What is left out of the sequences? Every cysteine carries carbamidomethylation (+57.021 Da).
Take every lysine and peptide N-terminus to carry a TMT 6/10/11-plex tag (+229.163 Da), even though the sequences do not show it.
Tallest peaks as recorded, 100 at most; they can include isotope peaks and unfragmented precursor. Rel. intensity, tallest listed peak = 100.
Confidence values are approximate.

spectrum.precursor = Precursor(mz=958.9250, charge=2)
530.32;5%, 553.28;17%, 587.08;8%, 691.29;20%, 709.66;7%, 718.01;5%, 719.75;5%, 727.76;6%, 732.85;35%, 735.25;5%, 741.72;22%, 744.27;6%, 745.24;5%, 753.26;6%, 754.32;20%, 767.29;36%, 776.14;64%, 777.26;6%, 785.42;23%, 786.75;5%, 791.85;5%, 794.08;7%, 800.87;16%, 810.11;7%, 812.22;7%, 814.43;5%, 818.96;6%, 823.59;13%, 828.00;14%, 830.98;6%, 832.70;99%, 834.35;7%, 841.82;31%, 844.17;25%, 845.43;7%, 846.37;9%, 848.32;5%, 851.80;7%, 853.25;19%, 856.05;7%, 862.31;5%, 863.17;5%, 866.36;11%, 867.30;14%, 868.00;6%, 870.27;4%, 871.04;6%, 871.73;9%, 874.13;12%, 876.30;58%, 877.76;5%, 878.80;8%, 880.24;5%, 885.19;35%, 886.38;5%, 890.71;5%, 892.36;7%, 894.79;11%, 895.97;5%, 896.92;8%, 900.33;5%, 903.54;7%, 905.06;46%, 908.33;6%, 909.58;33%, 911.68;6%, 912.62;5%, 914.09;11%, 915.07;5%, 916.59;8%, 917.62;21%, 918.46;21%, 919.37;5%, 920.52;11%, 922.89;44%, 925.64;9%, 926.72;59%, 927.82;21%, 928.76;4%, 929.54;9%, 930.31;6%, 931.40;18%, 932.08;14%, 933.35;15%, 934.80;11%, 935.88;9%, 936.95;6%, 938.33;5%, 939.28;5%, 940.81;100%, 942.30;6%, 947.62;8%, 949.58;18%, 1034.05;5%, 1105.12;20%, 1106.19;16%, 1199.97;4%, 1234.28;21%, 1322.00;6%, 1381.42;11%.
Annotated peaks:
m/z 553.28: b8++
m/z 691.29: b10++
m/z 741.72: b11++
m/z 794.08: y7-H2O
m/z 812.22: y7
m/z 841.82: b13++
m/z 846.37: b5
m/z 885.19: b14++
m/z 933.35: b6
m/z 949.58: p-H2O++
m/z 1105.12: b8
m/z 1106.19: b8 13C
m/z 1234.28: b9
m/z 1381.42: b10
Potential peptides: {"YHTSQSGDEM(ox)TSLSE": "very high, 99%"}
Error: +2.4 ppm | Matched intensity: 17% | Cleavages seen: 8 of 14 | Taxon: Homo sapiens | Peptide ends: one end was not made by the enzyme | Order not fixed by the main ion series: Y1-Q5, G7-D8, S12-L13

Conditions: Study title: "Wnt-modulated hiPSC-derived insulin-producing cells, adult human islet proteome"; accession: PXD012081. The sample originates from Homo sapiens. Conditions of this sample: run type: fraction series; material: hiPSC-derived pancreatic endocrine cells and adult pancreatic islets (mixed in TMT pool); extract: basic pH reversed-phase peptide fraction. The peptides come from proteins digested with trypsin. Spectra were acquired by CID fragmentation; the instrument was Orbitrap Fusion. Fragments were measured at unit resolution, so match them within 0.5 m/z.